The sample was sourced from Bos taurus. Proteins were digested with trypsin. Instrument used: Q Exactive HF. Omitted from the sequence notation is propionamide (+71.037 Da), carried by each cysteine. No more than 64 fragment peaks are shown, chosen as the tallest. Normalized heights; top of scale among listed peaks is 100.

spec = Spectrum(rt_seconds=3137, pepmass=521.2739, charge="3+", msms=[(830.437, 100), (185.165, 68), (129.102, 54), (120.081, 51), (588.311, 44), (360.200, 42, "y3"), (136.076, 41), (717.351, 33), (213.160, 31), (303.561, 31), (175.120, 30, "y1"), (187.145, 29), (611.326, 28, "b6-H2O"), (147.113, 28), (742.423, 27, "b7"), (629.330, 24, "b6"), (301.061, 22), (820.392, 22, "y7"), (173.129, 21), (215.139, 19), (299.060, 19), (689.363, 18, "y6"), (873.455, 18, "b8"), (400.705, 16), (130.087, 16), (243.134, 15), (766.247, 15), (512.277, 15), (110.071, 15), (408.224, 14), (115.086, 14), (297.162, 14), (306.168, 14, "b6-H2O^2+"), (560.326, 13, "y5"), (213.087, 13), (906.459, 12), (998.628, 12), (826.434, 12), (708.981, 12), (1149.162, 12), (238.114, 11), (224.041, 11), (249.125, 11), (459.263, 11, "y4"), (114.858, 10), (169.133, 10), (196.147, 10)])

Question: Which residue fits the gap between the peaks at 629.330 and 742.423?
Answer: The distance between the peaks is 113.093, which fits the residue mass of leucine or isoleucine (L/I), 113.084.

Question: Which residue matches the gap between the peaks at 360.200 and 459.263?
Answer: The difference is 99.063, which corresponds to valine (V), residue mass 99.068.

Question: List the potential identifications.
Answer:
1. RGNVTTIMETVGQR [almost certain]

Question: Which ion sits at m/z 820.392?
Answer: The identity of the m/z 820.392 peak is y7: the last 7 residues (METVGQR), charge 1+.

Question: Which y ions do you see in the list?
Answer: y1, y3, y4, y5, y6 and y7.

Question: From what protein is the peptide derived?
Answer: Complex I assembly factor ACAD9, mitochondrial (ACAD9, A0A3Q1MP25), residues 456 to 469.

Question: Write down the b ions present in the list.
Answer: b6, b7 and b8.